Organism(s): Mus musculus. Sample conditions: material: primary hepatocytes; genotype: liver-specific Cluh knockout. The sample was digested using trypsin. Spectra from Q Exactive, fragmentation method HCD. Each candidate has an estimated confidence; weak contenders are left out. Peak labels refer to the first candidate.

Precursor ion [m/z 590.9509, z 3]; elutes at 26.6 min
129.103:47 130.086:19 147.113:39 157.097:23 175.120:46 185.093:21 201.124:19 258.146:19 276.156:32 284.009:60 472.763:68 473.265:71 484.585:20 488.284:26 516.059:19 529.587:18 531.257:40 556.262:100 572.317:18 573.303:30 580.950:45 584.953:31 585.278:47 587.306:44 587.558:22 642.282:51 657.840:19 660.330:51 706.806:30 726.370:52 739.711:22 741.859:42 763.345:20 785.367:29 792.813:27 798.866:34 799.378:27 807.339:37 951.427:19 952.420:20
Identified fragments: a2+ = 157.097, y1+ = 175.120, b2+ = 185.093, y4+ = 488.284, y14+++ = 529.587, b10++ = 556.262, parent-H2O+++ = 584.953, parent-NH3+++ = 585.278, b12++ = 642.282, y6+ = 660.330, b13++ = 706.806, y13-NH3++ = 741.859, b14++ = 763.345, y14-NH3++ = 785.367, b15++ = 798.866
Likeliest peptide: SPSPGRREEDGDELAR
Probability: 90%
Modified residues: none | Theoretical neutral mass: 1769.8293 Da | Error: +0.9 ppm | Matched intensity: 41% | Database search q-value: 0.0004 | From protein: Oxygen-dependent coproporphyrinogen-III oxidase, mitochondrial (Cpox, P36552) | Taxon: Mus musculus | Neutral mass: 1769.831 Da | Residues whose order the peaks leave open: S1-P2, S3-D10, G11-D12